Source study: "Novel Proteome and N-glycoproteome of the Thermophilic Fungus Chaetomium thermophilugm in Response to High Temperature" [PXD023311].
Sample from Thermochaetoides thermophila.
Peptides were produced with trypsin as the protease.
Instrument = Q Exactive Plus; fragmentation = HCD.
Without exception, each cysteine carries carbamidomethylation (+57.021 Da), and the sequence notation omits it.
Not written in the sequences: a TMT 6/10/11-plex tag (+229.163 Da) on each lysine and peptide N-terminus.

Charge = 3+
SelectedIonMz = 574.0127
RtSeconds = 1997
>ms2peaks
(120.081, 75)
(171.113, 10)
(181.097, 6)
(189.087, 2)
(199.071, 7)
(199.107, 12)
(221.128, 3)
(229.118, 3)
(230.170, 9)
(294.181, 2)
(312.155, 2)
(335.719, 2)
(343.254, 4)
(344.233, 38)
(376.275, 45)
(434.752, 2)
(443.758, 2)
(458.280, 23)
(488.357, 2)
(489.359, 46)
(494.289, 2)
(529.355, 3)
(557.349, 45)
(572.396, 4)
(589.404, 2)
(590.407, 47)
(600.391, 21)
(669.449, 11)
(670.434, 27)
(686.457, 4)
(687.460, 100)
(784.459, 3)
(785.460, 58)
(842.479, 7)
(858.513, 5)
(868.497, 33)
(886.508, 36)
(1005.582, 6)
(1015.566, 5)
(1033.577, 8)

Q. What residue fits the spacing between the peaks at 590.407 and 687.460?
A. The interval measures 97.053 and matches proline (P), residue mass 97.053.

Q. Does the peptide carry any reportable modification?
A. No, none.

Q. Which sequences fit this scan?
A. LDVLDTFPTIK - 0.99

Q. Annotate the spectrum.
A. immonium F 120.081; internal PT-CO 171.113; internal PT-H2O 181.097; internal PT 199.107; internal LD 229.118; cleaved tag 230.170; y4-NH3++ 335.719; b1 343.254; y4++ 344.233; y1 376.275; b2 458.280; y2 489.359; a3 529.355; b3 557.349; y3-H2O 572.396; y3 590.407; y4-H2O 669.449; b4 670.434; y4 687.460; b5 785.460; a6 858.513; b6-H2O 868.497; b6 886.508; a7 1005.582; b7-H2O 1015.566; b7 1033.577